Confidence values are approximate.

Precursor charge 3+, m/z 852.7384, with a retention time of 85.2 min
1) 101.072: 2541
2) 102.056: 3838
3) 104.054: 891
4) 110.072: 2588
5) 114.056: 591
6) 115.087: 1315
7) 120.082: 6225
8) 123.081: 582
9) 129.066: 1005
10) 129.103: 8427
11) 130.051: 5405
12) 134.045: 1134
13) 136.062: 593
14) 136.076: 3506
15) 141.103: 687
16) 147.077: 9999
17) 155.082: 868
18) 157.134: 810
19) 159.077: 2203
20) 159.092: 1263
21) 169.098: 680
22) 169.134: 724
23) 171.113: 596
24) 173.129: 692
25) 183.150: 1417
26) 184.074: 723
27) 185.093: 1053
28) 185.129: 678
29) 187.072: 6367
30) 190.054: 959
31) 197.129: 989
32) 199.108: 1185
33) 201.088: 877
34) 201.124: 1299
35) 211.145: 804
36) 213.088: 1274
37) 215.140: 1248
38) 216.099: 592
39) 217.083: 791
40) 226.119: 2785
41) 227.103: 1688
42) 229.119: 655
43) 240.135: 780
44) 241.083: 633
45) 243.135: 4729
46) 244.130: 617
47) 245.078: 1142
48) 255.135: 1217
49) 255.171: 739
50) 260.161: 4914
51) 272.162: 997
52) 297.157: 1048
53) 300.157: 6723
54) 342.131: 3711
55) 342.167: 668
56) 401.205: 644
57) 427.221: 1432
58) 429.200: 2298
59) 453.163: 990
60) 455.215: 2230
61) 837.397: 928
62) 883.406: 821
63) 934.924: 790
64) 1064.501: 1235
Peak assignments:
Imm-Q 101.072
Imm-E 102.056
Imm-M 104.054
y1-H2O 129.066
y1-NH3 130.051
y1 147.077
a2 159.077
b2 187.072
y2-NH3 243.135
y2 260.161
a3 272.162
int. PQA 297.157
b3 300.157
int. PED 342.131
a4 401.205
b4 429.200
int. PEDL 455.215
y14^2 837.397
b8 883.406
y18^2 1064.501
Candidates, best first: {"DALEPEDLPQAAEQDEM[Oxidation]RLELQ": 0.90}
Modifications: oxidation on M17
Precursor mass error: +9.2 ppm
Explained intensity: 51%
Bonds covered: 6 of 21
Protein match: Somatostatin (Sst, P60041)
Neutral mass: 2555.193 Da
Residues the ladder does not order: D1-A2, P5-L8, P9-E20

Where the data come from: Source species: Mus musculus. Sample conditions: material: brain; strain: C57BL/KS; genotype: Lepr db/+; health: lean control; time: age 15 weeks. Enzyme: none (no digestion step). Method used for fragmentation: HCD.